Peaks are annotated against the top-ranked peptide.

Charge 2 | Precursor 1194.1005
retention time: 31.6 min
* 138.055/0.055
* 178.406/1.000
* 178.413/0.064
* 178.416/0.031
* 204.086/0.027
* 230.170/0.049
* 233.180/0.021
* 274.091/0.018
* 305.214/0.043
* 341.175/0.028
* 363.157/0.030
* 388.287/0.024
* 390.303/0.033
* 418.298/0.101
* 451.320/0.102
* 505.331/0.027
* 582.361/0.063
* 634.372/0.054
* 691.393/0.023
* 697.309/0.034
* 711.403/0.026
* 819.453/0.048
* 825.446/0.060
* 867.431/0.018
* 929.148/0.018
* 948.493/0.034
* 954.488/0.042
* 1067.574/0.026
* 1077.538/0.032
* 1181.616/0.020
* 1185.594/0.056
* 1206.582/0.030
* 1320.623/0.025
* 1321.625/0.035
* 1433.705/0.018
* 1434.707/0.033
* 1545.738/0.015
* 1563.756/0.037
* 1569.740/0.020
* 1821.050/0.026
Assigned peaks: 451.320: y1 +K(+304.21) | 582.361: y2 +M | 711.403: y3 +E | 825.446: y4 +N | 954.488: y5 +E | 1067.574: y6 +L | 1181.616: y7 +N | 418.298: b1 +(+304.21)-L | 505.331: b2 +S | 634.372: b3 +E | 691.393: b4 +G | 819.453: b5 +Q | 948.493: b6 +E | 1077.538: b7 +E | 1206.582: b8 +E | 1320.623: b9 +N | 1433.705: b10 +L | 390.303: a1 | 1185.594: prec-NH3^2+ | 305.214: whole tag | 1321.625: b9 iso1
Rank 1: (+304.21)-LSEGQEEENLENEMK(+304.21), probability 99%
Modified residues: a TMTpro tag on the N-terminus and a TMTpro tag on K15; Formula: C87[13C]14H165N21[15N]4O38S; Calculated monoisotopic mass: 2386.1819 Da; Precursor error: +1.9 ppm; Intensity explained: 37%; Protein match: Rab GTPase-binding effector protein 1 (RABEP1, Q15276); Protein positions: 161-175; Organism: Homo sapiens; Measured neutral mass: 2386.186 Da; Order taken from the database: none

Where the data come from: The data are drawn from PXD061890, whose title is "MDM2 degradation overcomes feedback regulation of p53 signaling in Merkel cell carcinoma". Taxon: Homo sapiens. Proteins were digested with trypsin. Fragment spectra were generated by HCD and measured on Orbitrap Fusion Lumos.